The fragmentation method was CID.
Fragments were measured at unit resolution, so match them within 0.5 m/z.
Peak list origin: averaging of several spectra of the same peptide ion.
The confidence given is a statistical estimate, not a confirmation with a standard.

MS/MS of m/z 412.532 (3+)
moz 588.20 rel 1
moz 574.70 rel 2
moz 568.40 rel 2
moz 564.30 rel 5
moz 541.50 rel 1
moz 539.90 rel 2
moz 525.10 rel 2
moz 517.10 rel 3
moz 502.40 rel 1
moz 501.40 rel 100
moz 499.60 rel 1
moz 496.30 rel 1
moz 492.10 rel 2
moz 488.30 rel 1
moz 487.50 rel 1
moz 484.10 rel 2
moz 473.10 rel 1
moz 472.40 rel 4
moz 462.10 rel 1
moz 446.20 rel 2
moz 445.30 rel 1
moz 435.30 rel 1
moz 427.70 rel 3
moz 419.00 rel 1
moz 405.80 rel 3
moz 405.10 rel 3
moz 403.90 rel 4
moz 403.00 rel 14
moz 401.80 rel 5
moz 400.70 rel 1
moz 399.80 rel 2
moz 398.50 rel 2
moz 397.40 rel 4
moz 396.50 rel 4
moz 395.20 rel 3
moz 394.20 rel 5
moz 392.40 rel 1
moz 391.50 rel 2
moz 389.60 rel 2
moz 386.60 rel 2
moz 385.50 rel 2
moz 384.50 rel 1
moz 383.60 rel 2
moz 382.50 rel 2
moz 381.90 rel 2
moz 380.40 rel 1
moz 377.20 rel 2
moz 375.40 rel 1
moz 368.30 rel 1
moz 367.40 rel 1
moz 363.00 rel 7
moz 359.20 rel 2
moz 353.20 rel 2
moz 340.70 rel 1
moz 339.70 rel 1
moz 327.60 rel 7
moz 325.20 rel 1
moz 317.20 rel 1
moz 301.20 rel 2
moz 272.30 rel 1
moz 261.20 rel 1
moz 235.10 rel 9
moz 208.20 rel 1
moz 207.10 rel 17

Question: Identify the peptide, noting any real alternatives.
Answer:
1. SFFEHAAEAAR 0.99

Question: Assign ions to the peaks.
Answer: 207.10 [a2]; 235.10 [b2]; 381.90 [b3]; 427.70 [y8(2+)]; 501.40 [y9(2+)]; 517.10 [y5]

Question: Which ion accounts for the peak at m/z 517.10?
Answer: The m/z 517.10 peak is y5, meaning the last 5 residues (AEAAR), charge 1+.

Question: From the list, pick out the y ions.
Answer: y5, y8 and y9.

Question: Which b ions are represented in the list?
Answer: b2 and b3.

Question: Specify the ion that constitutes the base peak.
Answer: The peak at m/z 501.40 is assigned to y9(2+), which represents the last 9 residues (FEHAAEAAR), charge 2+.